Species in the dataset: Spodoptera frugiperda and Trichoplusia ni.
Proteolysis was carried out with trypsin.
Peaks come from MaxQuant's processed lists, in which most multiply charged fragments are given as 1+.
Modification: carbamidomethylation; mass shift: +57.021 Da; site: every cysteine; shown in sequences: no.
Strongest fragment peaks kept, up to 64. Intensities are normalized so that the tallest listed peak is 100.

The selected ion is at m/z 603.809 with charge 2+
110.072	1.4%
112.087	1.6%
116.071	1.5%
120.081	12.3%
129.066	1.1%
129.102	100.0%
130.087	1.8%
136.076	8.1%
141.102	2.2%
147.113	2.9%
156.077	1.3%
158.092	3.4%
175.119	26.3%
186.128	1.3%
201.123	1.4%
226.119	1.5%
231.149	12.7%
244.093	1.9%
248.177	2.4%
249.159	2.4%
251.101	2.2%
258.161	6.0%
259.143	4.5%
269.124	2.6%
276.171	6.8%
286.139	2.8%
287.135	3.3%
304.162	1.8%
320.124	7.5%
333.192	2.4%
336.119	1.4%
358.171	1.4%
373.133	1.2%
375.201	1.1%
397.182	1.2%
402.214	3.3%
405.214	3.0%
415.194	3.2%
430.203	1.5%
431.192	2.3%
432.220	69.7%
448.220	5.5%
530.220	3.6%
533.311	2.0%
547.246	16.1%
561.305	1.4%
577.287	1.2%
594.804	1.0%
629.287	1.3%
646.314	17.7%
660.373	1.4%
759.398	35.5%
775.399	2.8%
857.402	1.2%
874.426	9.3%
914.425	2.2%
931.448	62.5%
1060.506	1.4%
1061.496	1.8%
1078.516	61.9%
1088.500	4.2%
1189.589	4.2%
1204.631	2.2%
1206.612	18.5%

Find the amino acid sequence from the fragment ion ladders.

The precursor appears at m/z 603.809 with charge 2+; its neutral mass is 1205.603 Da.

For the y series, read from the C-terminus and start from water plus a proton (19.018):
y1 175.119: +156.101 = R
y2 304.162: +129.043 = E
y3 375.201: +71.039 = A
y4 432.220: +57.019 = G
y5 547.246: +115.026 = D
y6 646.314: +99.068 = V
y7 759.398: +113.084 = L/I
y8 874.426: +115.028 = D
y9 931.448: +57.022 = G
y10 1078.516: +147.068 = F
From the end of the y ladder to the whole peptide (MH+): 128.09 = K

Start at 1.007 (a proton) and follow the b series from the N-terminus:
b2 276.171: +275.164 = a gap that may be F + K (this step gives no order)
b3 333.192: +57.021 = G
b4 448.220: +115.028 = D
b5 561.305: +113.085 = L/I
b6 660.373: +99.068 = V
b7 775.399: +115.026 = D

Matched peptide: KFGDLVDGAER. Calculated mass: 1205.604 Da. The mass differences alone cannot distinguish L from I.

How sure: 0.99
Fragment annotation: 112.087 -> imm. R-NH3; 120.081 -> imm. F; 129.066 -> internal GA; 158.092 -> y1-NH3+; 175.119 -> y1+; 244.093 -> internal DGA; 248.177 -> a2+; 258.161 -> b2-H2O+; 259.143 -> b2-NH3+; 276.171 -> b2+; 286.139 -> internal GDL; 287.135 -> y2-NH3+; 304.162 -> y2+; 320.124 -> internal FGD; 333.192 -> b3+; 358.171 -> y3-NH3+; 373.133 -> internal DGAE; 375.201 -> y3+; 415.194 -> y4-NH3+; 431.192 -> b4-NH3+; 432.220 -> y4+; 448.220 -> b4+; 530.220 -> y5-NH3+; 533.311 -> a5+; 547.246 -> y5+; 561.305 -> b5+; 594.804 -> prec-H2O++; 629.287 -> y6-NH3+; 646.314 -> y6+; 660.373 -> b6+; 759.398 -> y7+; 775.399 -> b7+; 857.402 -> y8-NH3+; 874.426 -> y8+; 914.425 -> y9-NH3+; 931.448 -> y9+; 1060.506 -> y10-H2O+; 1061.496 -> y10-NH3+; 1078.516 -> y10+; 1206.612 -> prec+